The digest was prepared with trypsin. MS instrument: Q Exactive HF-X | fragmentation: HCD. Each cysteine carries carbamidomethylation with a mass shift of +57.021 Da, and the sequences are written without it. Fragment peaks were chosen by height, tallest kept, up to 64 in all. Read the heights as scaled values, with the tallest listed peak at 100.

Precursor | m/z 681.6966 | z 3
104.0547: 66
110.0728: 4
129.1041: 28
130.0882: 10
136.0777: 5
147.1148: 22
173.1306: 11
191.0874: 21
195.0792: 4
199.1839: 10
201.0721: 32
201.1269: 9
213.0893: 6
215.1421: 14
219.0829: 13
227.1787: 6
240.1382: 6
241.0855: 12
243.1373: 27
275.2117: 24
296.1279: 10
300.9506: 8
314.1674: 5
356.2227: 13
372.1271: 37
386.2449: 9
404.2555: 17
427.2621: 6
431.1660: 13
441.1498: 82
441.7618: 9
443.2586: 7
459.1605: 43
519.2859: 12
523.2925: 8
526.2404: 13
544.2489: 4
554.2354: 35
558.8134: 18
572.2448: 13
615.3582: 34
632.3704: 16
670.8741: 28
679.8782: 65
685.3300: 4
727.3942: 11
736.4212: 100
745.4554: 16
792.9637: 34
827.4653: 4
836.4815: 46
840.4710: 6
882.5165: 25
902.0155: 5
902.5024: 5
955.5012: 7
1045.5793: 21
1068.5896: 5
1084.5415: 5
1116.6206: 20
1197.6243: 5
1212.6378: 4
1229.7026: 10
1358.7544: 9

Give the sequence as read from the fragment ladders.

A precursor at m/z 681.6966 with charge 3+ means a neutral mass of 2042.068 Da.

With water plus a proton (19.018) as the starting point, the y ladder from the C-terminus reads:
y1 147.1148: +128.0970 = K
y2 275.2117: +128.0969 = K
y3 404.2555: +129.0438 = E
y4 519.2859: +115.0304 = D
y5 632.3704: +113.0845 = L/I
y6 745.4554: +113.0850 = L/I
y7 882.5165: +137.0611 = H
y8 1045.5793: +163.0628 = Y
y9 1116.6206: +71.0413 = A
y10 1229.7026: +113.0820 = L/I
y11 1358.7544: +129.0518 = E
Taking the last y ion from MH+ leaves 684.32 = a gap that this step does not resolve

In the b series, reading runs from the N-terminus and begins at a proton (1.007):
b 241.0855: +240.0782 = a gap that this step does not resolve
b 372.1271: +131.0416 = M
b 459.1605: +87.0334 = S
b 572.2448: +113.0843 = L/I
b 685.3300: +113.0852 = L/I

Partial sequence: <gap 240.0782>MSLLELAYHLLDEKK. Leu and Ile weigh the same, so both are written L.

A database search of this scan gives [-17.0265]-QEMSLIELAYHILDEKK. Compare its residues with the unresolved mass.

[-17.0265]-QE weighs 240.075, for the gap of 240.0782.
Total: 2042.039 Da calculated, 2042.068 Da from the precursor.

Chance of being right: 99%
Explained peaks: 736.4212 is y12^2; 441.1498 is b4-H2O; 104.0547 is Imm-M; 679.8782 is y11^2; 836.4815 is y14^2; 459.1605 is b4; 372.1271 is b3; 554.2354 is b5-H2O; 615.3582 is y10^2; 792.9637 is y13^2; 201.0721 is int(MS-H2O); 129.1041 is y1-H2O; 670.8741 is y11-H2O^2; 243.1373 is int(IE); 882.5165 is y7; 275.2117 is y2; 147.1148 is y1; 1045.5793 is y8; 191.0874 is int(MS-CO); 1116.6206 is y9; 558.8134 is y9^2; 404.2555 is y3; 745.4554 is y6; 632.3704 is y5; 215.1421 is int(IE-CO); 356.2227 is int(LIE); 431.1660 is a4; 219.0829 is int(MS); 572.2448 is b5; 241.0855 is b2; 519.2859 is y4; 173.1306 is int(SL-CO); 130.0882 is y1-NH3; 199.1839 is int(LI-CO); 1229.7026 is y10; 386.2449 is y3-H2O; 441.7618 is y7^2; 1358.7544 is y11; 201.1269 is int(SL); 523.2925 is y8^2; 443.2586 is int(SLIE); 227.1787 is int(LI); 427.2621 is int(IELA); 213.0893 is a2; 136.0777 is Imm-Y; 110.0728 is Imm-H; 685.3300 is b6; 544.2489 is a5